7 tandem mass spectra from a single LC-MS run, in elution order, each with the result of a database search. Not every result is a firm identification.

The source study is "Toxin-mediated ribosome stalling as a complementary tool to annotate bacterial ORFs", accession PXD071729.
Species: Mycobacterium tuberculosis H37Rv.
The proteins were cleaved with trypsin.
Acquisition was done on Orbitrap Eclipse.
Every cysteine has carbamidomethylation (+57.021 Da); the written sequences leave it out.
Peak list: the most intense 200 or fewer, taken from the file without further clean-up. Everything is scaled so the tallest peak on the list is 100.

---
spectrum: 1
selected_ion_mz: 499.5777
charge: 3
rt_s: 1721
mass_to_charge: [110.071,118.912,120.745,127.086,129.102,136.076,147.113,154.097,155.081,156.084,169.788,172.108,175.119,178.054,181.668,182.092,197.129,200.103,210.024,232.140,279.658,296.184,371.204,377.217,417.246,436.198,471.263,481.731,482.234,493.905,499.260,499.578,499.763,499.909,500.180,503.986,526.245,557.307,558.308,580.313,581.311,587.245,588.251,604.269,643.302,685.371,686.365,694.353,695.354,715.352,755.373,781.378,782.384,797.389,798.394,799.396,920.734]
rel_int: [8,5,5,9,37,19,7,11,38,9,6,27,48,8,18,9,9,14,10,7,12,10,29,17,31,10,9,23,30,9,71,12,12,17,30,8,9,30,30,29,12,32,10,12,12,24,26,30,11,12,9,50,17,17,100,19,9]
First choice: ERDGEKSNYLER selected as M+1
Posterior probability: 99%
Chemical formula: C61H98N20O24
Calculated mass: 1494.7063 Da
Matched intensity: 27%
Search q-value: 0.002
Source protein: Small ribosomal subunit protein uS5 (rpsE, P9WH33)
Labelled peaks:
y6	781.378
y1	175.119
b5	587.245
y3	417.246
y5	694.353
y4	580.313
Y immonium	136.076
y6 isotope	782.384
b6	715.352
y4 isotope	581.311
y5 isotope	695.354
b5 isotope	588.251

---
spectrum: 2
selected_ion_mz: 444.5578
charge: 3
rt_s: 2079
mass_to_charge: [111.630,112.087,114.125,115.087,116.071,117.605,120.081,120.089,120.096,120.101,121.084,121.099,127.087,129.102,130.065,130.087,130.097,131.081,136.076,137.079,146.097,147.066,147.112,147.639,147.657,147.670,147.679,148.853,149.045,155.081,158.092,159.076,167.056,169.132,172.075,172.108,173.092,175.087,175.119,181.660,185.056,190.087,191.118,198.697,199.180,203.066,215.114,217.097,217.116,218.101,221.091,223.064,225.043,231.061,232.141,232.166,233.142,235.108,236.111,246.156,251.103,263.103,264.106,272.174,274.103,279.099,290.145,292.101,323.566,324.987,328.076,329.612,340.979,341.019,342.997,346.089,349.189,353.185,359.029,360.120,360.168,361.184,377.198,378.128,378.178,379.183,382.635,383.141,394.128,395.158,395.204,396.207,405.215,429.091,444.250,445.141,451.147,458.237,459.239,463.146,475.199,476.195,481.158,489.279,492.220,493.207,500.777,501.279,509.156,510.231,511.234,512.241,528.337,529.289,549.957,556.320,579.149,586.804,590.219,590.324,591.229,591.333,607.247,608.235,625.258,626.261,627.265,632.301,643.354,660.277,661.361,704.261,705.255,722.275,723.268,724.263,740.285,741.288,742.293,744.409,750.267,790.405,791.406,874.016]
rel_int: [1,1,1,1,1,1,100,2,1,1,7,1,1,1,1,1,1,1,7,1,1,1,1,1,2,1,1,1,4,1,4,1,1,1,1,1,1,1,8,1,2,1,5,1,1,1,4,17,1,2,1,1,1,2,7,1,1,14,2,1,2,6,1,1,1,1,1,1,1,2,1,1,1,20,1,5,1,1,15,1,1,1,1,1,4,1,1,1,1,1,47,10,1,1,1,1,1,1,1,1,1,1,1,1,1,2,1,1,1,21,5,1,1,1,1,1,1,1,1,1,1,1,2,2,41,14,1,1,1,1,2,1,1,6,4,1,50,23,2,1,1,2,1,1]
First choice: TGDGPLEATKEGR selected as M+1
Posterior probability: 65%
Labelled peaks:
y1	175.119
y2	232.141
y1-NH3	158.092
y2-NH3	215.114
y7	790.405
y6	661.361
y6-H2O	643.354
y7 isotope	791.406
y2 isotope	233.142
R-NH3 immonium	112.087
y5	590.324
y9 2+	500.777
b2	159.076
a2	131.081
y3	361.184
y11 2+	586.804
y4	489.279
b3	274.103
y9 2+ isotope	501.279
y10 2+	529.289

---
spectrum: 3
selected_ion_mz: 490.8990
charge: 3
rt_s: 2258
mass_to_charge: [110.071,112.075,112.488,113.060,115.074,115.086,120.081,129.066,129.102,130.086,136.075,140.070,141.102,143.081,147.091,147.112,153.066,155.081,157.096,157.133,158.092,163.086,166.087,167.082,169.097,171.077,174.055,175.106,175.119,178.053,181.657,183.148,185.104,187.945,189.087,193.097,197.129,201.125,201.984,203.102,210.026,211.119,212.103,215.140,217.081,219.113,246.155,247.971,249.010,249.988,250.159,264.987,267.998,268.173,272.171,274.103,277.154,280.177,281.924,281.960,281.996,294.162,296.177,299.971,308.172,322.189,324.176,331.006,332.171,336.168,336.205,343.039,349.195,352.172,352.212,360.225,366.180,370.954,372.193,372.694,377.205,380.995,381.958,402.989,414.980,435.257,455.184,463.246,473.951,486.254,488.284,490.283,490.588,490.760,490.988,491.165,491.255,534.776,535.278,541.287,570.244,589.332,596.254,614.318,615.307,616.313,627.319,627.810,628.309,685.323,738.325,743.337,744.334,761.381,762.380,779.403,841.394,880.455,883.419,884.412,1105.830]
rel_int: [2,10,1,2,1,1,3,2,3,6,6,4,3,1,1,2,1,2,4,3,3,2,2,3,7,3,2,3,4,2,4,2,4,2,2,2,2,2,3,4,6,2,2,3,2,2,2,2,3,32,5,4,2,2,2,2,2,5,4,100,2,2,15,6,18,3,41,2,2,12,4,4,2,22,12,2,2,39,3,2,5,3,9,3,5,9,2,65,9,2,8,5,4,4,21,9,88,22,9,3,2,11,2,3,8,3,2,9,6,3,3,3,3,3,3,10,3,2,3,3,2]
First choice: TDGEPLDEDARPR
Posterior probability: 90%
Chemical formula: C59H95N19O25
Calculated mass: 1469.6746 Da
Matched intensity: 9%
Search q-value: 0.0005
Source protein: Biotin-dependent acyl-coenzyme A carboxylase alpha3 subunit (accA3, P96890)
Labelled peaks:
y9 2+	534.776
y11 2+	627.810
y9 2+ isotope	535.278
y11 2+ isotope	628.309
y4 2+	250.159
y1	175.119
y1-NH3	158.092
y6 2+	372.193
y12 2+	685.323
a2	189.087
y8 2+	486.254
b3	274.103
y6 2+ isotope	372.694
b2	217.081
y2	272.171

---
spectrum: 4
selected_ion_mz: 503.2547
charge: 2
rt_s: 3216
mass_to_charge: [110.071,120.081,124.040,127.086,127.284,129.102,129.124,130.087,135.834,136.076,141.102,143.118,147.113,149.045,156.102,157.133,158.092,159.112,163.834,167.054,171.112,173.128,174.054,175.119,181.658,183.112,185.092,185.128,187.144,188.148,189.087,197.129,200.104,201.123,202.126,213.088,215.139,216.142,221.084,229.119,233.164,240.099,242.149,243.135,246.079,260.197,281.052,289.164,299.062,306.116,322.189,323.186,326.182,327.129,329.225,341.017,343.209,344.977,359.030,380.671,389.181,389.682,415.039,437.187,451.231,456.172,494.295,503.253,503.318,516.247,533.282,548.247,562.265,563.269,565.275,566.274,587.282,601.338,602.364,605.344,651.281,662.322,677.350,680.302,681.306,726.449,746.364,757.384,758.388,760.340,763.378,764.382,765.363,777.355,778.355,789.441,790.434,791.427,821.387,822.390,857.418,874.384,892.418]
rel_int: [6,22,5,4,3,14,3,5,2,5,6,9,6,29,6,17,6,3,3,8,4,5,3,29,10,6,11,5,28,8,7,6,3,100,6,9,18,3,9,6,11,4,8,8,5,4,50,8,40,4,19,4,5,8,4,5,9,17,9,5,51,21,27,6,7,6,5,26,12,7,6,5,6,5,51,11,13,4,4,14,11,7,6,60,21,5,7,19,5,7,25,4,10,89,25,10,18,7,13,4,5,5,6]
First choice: LETEW[+3.9949]PAR
Posterior probability: 40%
Labelled peaks:
y1	175.119
parent 2+	503.253
y6	763.378
a2	215.139
y3	343.209
b2	243.135
y4-NH3	516.247
y5	662.322
b6	760.340
y7	892.418
y1-NH3	158.092
y4	533.282
y3-NH3	326.182
y6 isotope	764.382
a2 isotope	216.142

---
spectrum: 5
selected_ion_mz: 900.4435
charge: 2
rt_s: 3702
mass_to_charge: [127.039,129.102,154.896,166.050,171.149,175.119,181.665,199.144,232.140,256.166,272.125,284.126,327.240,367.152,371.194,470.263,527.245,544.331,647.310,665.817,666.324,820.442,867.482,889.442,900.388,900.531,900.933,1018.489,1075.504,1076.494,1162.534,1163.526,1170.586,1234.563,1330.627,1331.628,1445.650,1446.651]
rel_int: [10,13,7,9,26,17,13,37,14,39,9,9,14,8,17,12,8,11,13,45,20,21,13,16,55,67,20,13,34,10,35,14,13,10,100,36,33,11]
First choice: VVGVDPASGEEITAQN[+0.9840]GR
Posterior probability: 98%
Chemical formula: C74H122N22O30
Calculated mass: 1798.8697 Da
Matched intensity: 63%
Source protein: DNA topoisomerase 1 (topA, P9WG49)
Labelled peaks:
y13	1330.627
y13 2+	665.817
b3	256.166
b2	199.144
y13 isotope	1331.628
y11	1162.534
y10	1075.504
y14	1445.650
a2	171.149
y13 2+ isotope	666.324
internal VGVD	371.194
y1	175.119
y8	889.442
y2	232.140
y9	1018.489
y6	647.310
b5	470.263
y14 isotope	1446.651
internal DPA	284.126
internal GVD	272.125

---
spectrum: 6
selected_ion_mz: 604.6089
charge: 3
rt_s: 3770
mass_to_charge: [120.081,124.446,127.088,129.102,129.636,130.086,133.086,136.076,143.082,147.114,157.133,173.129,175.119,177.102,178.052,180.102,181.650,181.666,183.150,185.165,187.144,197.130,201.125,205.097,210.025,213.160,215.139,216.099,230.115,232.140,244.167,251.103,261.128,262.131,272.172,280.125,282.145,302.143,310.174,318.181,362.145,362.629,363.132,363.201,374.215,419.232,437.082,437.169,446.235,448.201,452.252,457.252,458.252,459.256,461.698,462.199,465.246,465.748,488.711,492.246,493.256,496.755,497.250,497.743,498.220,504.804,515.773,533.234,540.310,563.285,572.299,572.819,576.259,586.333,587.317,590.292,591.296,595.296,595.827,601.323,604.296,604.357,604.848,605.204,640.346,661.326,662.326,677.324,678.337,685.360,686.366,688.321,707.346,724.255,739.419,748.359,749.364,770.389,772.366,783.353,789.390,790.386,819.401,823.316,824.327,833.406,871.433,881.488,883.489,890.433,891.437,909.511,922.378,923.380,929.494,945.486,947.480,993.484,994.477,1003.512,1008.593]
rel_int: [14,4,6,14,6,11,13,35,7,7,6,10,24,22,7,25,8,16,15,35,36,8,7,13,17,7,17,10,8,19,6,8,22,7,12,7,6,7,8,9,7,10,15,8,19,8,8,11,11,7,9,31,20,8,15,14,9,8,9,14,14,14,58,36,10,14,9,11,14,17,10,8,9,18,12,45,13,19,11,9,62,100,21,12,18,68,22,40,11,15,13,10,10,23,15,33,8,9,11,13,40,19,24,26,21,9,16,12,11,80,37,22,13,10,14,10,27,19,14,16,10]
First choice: LVSQNEVVAAANAESTR plus an iron(III) ion in place of three protons (+52.911 Da), site not determined
Posterior probability: 90%
Source protein: Uncharacterized protein Rv2927c (Rv2927c, P9WL15)
Labelled peaks:
y9	890.433
y6	677.324
y9 isotope	891.437
a2	185.165
y7	748.359
b7	823.316
y1	175.119
y8	819.401
b6	724.255
b7 isotope	824.327
y5	563.285
y4	492.246
b8	922.378
b8 isotope	923.380
y3	363.201
y7 isotope	749.364
b2	213.160
y5 2+	282.145

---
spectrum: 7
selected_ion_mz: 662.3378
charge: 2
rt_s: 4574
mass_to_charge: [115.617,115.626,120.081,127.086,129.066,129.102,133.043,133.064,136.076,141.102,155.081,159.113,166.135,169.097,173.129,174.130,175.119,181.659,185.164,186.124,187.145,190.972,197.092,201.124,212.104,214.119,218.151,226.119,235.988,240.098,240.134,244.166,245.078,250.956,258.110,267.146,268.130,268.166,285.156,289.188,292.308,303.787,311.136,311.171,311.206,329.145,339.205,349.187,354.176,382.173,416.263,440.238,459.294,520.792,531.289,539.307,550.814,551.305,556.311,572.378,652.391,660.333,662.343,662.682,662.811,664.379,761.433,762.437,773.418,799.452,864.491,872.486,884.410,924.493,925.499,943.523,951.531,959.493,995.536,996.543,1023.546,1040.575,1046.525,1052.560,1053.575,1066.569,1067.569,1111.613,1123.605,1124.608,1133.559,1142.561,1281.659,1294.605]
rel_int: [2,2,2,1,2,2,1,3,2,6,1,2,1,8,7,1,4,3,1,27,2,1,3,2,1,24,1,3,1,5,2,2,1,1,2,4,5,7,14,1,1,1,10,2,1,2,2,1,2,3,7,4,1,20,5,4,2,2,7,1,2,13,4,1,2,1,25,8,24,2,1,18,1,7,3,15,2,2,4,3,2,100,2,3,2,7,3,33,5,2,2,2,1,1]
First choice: EQAAYPLGTAFR
Posterior probability: 90%
Chemical formula: C60H90N16O18
Calculated mass: 1322.6619 Da
Matched intensity: 18%
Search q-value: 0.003
Source protein: Probable glycine dehydrogenase (decarboxylating) (gcvP, P9WN53)
Labelled peaks:
y7	761.433
b3-H2O	311.136
y7 isotope	762.437
y10	1066.569
y8	924.493
b2-H2O	240.098
parent 2+	662.343
y9	995.536
y1	175.119
y10 isotope	1067.569
b4-H2O	382.173
y9 isotope	996.543
y8 isotope	925.499
b3	329.145
F immonium	120.081
b2	258.110
Y immonium	136.076
y6	664.379